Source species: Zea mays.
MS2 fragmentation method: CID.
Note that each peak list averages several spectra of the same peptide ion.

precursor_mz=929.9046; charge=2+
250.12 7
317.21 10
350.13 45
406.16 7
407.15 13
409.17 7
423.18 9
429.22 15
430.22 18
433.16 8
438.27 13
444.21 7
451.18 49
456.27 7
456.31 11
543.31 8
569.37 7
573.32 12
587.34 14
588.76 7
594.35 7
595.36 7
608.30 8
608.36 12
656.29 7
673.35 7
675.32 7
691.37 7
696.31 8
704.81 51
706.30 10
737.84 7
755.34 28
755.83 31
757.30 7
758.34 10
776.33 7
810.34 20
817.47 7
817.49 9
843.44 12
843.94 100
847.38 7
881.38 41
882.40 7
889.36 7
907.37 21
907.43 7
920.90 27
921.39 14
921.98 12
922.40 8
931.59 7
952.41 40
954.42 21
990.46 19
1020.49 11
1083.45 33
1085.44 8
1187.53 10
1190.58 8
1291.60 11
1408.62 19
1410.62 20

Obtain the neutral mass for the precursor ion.
1857.795 Da, obtained as 2 × (m/z − 1.00728).

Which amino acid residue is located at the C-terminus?
Lysine (K).

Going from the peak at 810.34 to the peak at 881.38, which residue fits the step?
For a gap of 71.04, the match is alanine (A), with residue mass 71.04.

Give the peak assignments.
317.21 y3, 350.13 b3, 423.18 a4, 433.16 b4-H2O, 451.18 b4, 608.30 y5, 656.29 y12^2, 696.31 y13-NH3^2, 704.81 y13^2, 755.34 y14^2, 755.83 y14^2 13C, 758.34 b7-H2O, 776.33 b7, 810.34 y7, 881.38 y8, 889.36 b8-H2O, 907.37 b8, 920.90 prec-H2O^2, 921.39 prec-NH3^2, 952.41 y9, 1083.45 y10, 1408.62 y13

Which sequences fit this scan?
1. DAYTPDLMAASDC(cam)MLGK - 99%

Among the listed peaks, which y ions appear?
y3, y5, y7, y8, y9, y10, y12, y13 and y14.

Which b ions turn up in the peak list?
b3, b4, b7 and b8.